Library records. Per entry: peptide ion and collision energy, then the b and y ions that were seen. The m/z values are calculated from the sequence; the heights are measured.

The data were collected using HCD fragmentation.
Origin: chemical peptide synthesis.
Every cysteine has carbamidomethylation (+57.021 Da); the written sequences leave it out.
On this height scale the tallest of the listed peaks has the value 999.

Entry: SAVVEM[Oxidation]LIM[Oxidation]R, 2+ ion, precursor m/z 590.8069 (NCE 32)
159.076 599 b2
175.119 180 y1
258.145 999 b3
322.154 220 y2
348.183 30 y5(2+)
357.213 90 b4
412.704 70 y6(2+)
435.238 230 y3
462.238 130 y7(2+)
486.256 30 b5
511.772 50 y8(2+)
548.323 230 y4
633.291 20 b6
695.358 350 y5
746.375 20 b7
824.400 839 y6
859.459 729 b8
923.469 609 y7
1022.537 90 y8

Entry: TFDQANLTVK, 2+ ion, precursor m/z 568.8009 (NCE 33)
147.113 340 y1
246.181 120 y2
249.123 230 b2
347.229 230 y3
364.150 120 b3
460.313 110 y4
574.356 180 y5
645.393 300 y6
773.452 240 y7
888.479 999 y8
1035.547 50 y9

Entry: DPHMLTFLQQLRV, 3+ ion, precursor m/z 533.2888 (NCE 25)
118.086 30 y1
258.169 50 y4(2+)
274.187 140 y2
322.198 190 y5(2+)
348.163 50 b6(2+)
350.146 10 b3
378.740 240 y6(2+)
387.271 320 y3
421.697 190 b7(2+)
452.274 60 y7(2+)
478.239 350 b8(2+)
481.186 20 b4
502.798 20 y8(2+)
515.330 809 y4
542.268 120 b9(2+)
594.270 80 b5
606.298 60 b10(2+)
643.389 999 y5
662.840 10 b11(2+)
695.318 170 b6
740.890 70 b12(2+)
756.473 160 y6
842.387 460 b7
903.541 20 y7
955.471 170 b8
1083.529 30 b9

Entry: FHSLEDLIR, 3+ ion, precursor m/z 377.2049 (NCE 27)
175.119 609 y1
201.147 80 y3(2+)
285.135 629 b2
288.203 999 y2
307.650 70 b5(2+)
372.167 400 b3
401.287 490 y3
485.251 140 b4
516.314 649 y4
614.293 80 b5
729.320 220 b6

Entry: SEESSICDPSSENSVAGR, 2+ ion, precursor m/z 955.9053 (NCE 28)
175.119 40 y1
217.082 150 b2
232.140 140 y2
303.178 210 y3
346.124 140 b3
402.246 50 y4
433.157 90 b4
489.278 60 y5
502.244 10 y10(2+)
520.189 80 b5
603.321 100 y6
633.273 90 b6
639.773 50 y12(2+)
696.315 20 y13(2+)
732.363 60 y7
739.831 20 y14(2+)
783.347 40 y15(2+)
793.303 40 b7
819.396 100 y8
847.868 60 y16(2+)
906.428 70 y9
908.330 130 b8
1003.480 999 y10
1092.415 10 b10
1118.507 350 y11
1278.538 649 y12
1391.622 110 y13
1478.654 50 y14
1565.686 20 y15

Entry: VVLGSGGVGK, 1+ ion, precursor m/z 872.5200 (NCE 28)
147.113 50 y1
199.144 140 b2
204.134 110 y2
303.203 80 y3
360.224 300 y4
417.246 539 y5
504.278 280 y6
561.299 739 y7
570.325 480 b7
669.393 440 b8
674.383 999 y8
726.414 110 b9
773.452 160 y9

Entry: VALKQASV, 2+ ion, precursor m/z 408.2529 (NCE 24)
118.086 230 y1
171.113 659 b2
205.118 210 y2
276.155 10 y3
284.197 50 b3
306.197 30 b6(2+)
323.200 90 y6(2+)
349.713 140 b7(2+)
358.719 40 y7(2+)
404.214 60 y4
412.292 20 b4
532.309 260 y5
540.350 30 b5
611.388 200 b6
645.393 999 y6
698.420 320 b7
716.430 509 y7